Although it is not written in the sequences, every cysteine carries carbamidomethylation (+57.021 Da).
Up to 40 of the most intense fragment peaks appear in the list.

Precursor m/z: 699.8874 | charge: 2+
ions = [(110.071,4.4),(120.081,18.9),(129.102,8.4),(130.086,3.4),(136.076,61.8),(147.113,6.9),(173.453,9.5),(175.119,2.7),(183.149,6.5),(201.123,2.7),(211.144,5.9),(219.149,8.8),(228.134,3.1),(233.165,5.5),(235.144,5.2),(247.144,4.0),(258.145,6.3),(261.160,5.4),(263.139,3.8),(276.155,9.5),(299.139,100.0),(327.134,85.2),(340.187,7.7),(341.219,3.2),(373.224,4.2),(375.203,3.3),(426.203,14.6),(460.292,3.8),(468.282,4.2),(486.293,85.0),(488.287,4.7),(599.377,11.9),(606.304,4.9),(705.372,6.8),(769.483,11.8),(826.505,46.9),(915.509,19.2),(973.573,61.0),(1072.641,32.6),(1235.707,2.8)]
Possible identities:
- YYVFGGLLPIEK, 0.99
Mods: none | Molecular formula: C70H103N13O17 | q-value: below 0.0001 | Protein: CRISPR-associated endoribonuclease Cas6 (SMUL_1140, A0AA86AKS9) | Protein positions: 49-60 | Measured neutral mass: 1397.760 Da | Stretches of unproven order: G6-L7, P9-I10
Peak labels: 299.139 is a2, 327.134 is b2, 486.293 is y4, 136.076 is immonium Y, 973.573 is y9, 826.505 is y8, 1072.641 is y10, 120.081 is immonium F, 426.203 is b3, 599.377 is y5, 769.483 is y7, 276.155 is y2, 219.149 is int VF-CO, 129.102 is y1-H2O, 340.187 is int PIE, 147.113 is y1, 183.149 is int LP-CO, 258.145 is y2-H2O, 211.144 is int LP, 235.144 is int YV-CO, 468.282 is y4-H2O, 247.144 is int VF, 263.139 is int YV, 130.086 is y1-NH3, 375.203 is int FGGL, 341.219 is int GGLL, 228.134 is int GGL, 1235.707 is y11

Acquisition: The study's record names Sulfurospirillum multivorans and Sulfurospirillum cavolei NBRC 109482. Recorded for this sample: material: cells; extract: crude extract, short SDS gel cleanup. The proteins had been digested by trypsin. The mass spectrometer used was Orbitrap Fusion, with HCD as the fragmentation method.